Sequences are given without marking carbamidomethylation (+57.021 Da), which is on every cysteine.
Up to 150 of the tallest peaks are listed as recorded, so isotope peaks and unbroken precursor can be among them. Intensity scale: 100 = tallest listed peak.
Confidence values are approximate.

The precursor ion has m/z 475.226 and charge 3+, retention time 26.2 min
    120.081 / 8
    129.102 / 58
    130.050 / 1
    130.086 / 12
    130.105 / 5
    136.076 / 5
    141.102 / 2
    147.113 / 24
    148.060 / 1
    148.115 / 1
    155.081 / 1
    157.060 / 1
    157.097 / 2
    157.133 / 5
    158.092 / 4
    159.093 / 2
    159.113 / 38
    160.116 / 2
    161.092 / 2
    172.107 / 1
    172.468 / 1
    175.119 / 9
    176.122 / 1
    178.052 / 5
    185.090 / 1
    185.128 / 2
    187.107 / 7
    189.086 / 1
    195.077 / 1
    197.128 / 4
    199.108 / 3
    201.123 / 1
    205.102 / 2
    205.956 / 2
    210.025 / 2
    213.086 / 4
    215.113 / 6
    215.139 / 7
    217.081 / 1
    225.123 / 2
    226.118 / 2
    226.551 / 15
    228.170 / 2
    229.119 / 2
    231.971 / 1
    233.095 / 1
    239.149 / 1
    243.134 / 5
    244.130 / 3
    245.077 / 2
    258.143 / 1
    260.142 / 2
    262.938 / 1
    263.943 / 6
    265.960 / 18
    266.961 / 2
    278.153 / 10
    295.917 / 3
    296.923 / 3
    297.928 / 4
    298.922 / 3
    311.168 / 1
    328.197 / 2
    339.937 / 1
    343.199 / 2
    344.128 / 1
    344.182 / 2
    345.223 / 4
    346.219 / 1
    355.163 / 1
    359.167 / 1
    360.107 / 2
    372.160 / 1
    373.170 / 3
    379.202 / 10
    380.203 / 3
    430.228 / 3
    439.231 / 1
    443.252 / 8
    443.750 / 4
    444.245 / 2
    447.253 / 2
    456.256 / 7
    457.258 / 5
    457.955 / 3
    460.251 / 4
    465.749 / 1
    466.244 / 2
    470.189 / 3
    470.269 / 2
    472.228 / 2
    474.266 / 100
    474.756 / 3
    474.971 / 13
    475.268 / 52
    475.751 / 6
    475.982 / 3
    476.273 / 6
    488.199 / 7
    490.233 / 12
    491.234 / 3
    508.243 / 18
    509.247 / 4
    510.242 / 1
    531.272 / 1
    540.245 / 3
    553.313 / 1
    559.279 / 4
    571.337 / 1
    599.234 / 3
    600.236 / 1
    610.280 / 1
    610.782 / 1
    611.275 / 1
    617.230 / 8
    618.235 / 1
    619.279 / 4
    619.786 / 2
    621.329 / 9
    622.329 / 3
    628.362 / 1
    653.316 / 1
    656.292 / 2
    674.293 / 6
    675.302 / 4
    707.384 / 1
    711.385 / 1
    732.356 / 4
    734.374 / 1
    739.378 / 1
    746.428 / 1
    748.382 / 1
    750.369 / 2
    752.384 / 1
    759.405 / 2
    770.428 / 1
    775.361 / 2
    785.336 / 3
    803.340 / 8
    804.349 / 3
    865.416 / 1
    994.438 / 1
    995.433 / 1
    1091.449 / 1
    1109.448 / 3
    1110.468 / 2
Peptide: SVKDEDEIETMK
Estimated confidence: 99%
Chemical formula: C58H98N14O25S | Calculated monoisotopic mass: 1422.6548 Da | Intensity explained: 39% | Cleavages seen: 10 of 11 | From protein: Xaa-Pro aminopeptidase (Ferpe_0658, H9UB94) | Precursor neutral mass: 1422.656 Da | Order not shown by the fragments: S1-V2
Peaks accounted for: 129.102 y1-H2O | 130.086 y1-NH3 | 130.105 y1-H2O isotope | 147.113 y1 | 148.115 y1 isotope | 159.113 a2 | 160.116 a2 isotope | 187.107 b2 | 260.142 y2-H2O | 278.153 y2 | 311.168 y5^2+ | 343.199 int(VKD) | 344.182 int(IET) | 355.163 int(KDE-H2O) | 373.170 int(KDE) | 379.202 y3 | 380.203 y3 isotope | 430.228 b4 | 488.199 int(KDED) | 490.233 y4-H2O | 491.234 y4-H2O isotope | 508.243 y4 | 509.247 y4 isotope | 559.279 b5 | 610.280 y10-H2O^2+ | 610.782 y10-H2O^2+ isotope | 619.279 y10^2+ | 619.786 y10^2+ isotope | 621.329 y5 | 622.329 y5 isotope | 656.292 b6-H2O | 674.293 b6 | 675.302 b6 isotope | 732.356 y6-H2O | 750.369 y6 | 785.336 b7-H2O | 803.340 b7 | 804.349 b7 isotope | 994.438 y8 | 995.433 y8 isotope | 1091.449 y9-H2O | 1109.448 y9

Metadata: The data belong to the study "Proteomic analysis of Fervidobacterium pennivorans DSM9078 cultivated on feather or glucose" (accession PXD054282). The biological material was derived from Fervidobacterium pennivorans DSM 9078. The sample: strain: DSM 9078; genome: CP003260. Digestion: trypsin. Source instrument: Orbitrap Exploris 480.